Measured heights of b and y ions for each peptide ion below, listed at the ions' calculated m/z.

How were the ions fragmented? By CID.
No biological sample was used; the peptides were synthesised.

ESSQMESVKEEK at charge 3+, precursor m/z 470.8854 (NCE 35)
<peaks>
* 267.150/3 y4^2
* 276.155/4 y2
* 316.684/2 y5^2
* 360.200/20 y6^2
* 424.722/94 y7^2
* 490.242/100 y8^2
* 554.271/15 y9^2
* 568.250/3 b10^2
* 597.787/14 y10^2
* 641.303/3 y11^2
</peaks>

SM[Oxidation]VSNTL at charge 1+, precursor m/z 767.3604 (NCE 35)
<peaks>
* 235.075/7 b2
* 334.143/17 b3
* 347.193/2 y3
* 421.175/14 b4
* 434.225/8 y4
* 533.293/36 y5
* 535.218/27 b5
* 636.266/100 b6
* 680.328/2 y6
</peaks>

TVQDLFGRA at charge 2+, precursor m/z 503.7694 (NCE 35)
<peaks>
* 201.123/32 b2
* 246.156/4 y2
* 303.178/37 y3
* 329.182/13 b3
* 403.711/100 y7^2
* 444.209/9 b4
* 450.246/65 y4
* 453.246/5 y8^2
* 459.246/76 b8^2
* 557.293/21 b5
* 563.330/13 y5
* 678.357/35 y6
* 704.361/15 b6
* 761.383/3 b7
* 806.416/100 y7
</peaks>

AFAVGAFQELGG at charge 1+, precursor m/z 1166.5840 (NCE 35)
<peaks>
* 503.246/2 y5
* 517.277/4 b6
* 650.314/5 y6
* 664.345/8 b7
* 721.352/4 y7
* 778.373/11 y8
* 792.404/10 b8
* 877.441/12 y9
* 921.446/39 b9
* 948.479/11 y10
* 1034.531/100 b10
* 1091.552/43 b11
* 1095.547/1 y11
</peaks>

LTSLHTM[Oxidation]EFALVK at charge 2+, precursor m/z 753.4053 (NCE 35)
<peaks>
* 246.181/9 y2
* 359.265/9 y3
* 430.302/9 y4
* 477.752/5 y8^2
* 538.758/14 b9^2
* 546.281/50 y9^2
* 552.314/36 b5
* 574.276/27 b10^2
* 577.371/14 y5
* 602.823/23 y10^2
* 630.818/18 b11^2
* 646.339/100 y11^2
* 653.362/14 b6
* 680.352/9 b12^2
* 696.863/50 y12^2
* 706.413/9 y6
* 853.449/18 y7
* 929.440/14 b8
* 954.496/50 y8
* 1076.508/9 b9
* 1091.555/50 y9
* 1147.545/23 b10
* 1204.639/9 y10
* 1260.629/32 b11
* 1291.672/5 y11
* 1359.698/32 b12
</peaks>

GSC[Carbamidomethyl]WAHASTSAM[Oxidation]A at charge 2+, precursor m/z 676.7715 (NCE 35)
<peaks>
* 237.090/11 y2
* 305.091/1 b3
* 308.127/4 y3
* 385.656/1 b7^2
* 395.159/8 y4
* 396.171/1 y8^2
* 429.172/4 b8^2
* 431.690/3 y9^2
* 491.171/3 b4
* 496.207/9 y5
* 523.211/2 b10^2
* 524.729/2 y10^2
* 558.730/13 b11^2
* 562.208/11 b5
* 583.239/10 y6
* 604.745/14 y11^2
* 632.248/100 b12^2
* 648.261/20 y12^2
* 654.276/13 y7
* 699.267/5 b6
* 770.304/9 b7
* 791.335/8 y8
* 857.336/16 b8
* 862.372/6 y9
* 958.384/16 b9
* 1045.416/13 b10
* 1048.452/3 y10
* 1116.453/32 b11
</peaks>

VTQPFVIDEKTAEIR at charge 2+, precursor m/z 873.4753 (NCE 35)
<peaks>
* 288.203/6 y2
* 417.246/2 y3
* 488.283/3 y4
* 537.793/2 y9^2
* 573.303/2 b5
* 587.327/3 y10^2
* 589.330/8 y5
* 660.862/3 y11^2
* 672.372/6 b6
* 709.388/100 y12^2
* 717.425/9 y6
* 773.417/8 y13^2
* 785.456/3 b7
* 786.419/1 b14^2
* 823.941/10 y14^2
* 846.468/25 y7
* 900.483/4 b8
* 961.495/26 y8
* 1029.525/2 b9
* 1074.579/41 y9
* 1157.620/2 b10
* 1173.647/12 y10
* 1258.668/2 b11
* 1320.716/5 y11
* 1329.705/2 b12
* 1417.769/40 y12
* 1458.747/7 b13
</peaks>

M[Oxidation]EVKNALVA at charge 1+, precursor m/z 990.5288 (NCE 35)
<peaks>
* 376.154/7 b3
* 504.249/1 b4
* 615.382/8 y6
* 618.292/6 b5
* 689.329/13 b6
* 714.451/11 y7
* 802.413/31 b7
* 901.481/100 b8
</peaks>

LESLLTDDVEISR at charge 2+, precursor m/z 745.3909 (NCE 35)
<peaks>
* 243.134/6 b2
* 262.151/8 y2
* 330.166/6 b3
* 375.235/9 y3
* 443.250/9 b4
* 504.278/17 y4
* 524.269/4 y9^2
* 556.334/15 b5
* 603.346/7 y5
* 624.328/8 y11^2
* 657.382/7 b6
* 688.849/2 y12^2
* 718.373/11 y6
* 772.409/4 b7
* 833.400/36 y7
* 887.436/4 b8
* 934.448/100 y8
* 986.504/7 b9
* 1047.532/44 y9
* 1115.547/7 b10
* 1160.616/8 y10
* 1228.631/7 b11
* 1247.648/24 y11
* 1315.663/1 b12
</peaks>

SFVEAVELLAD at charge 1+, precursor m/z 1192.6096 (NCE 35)
<peaks>
* 633.324/2 b6
* 762.367/6 b7
* 859.441/5 y8
* 875.451/33 b8
* 958.509/1 y9
* 988.535/69 b9
* 1059.572/100 b10
</peaks>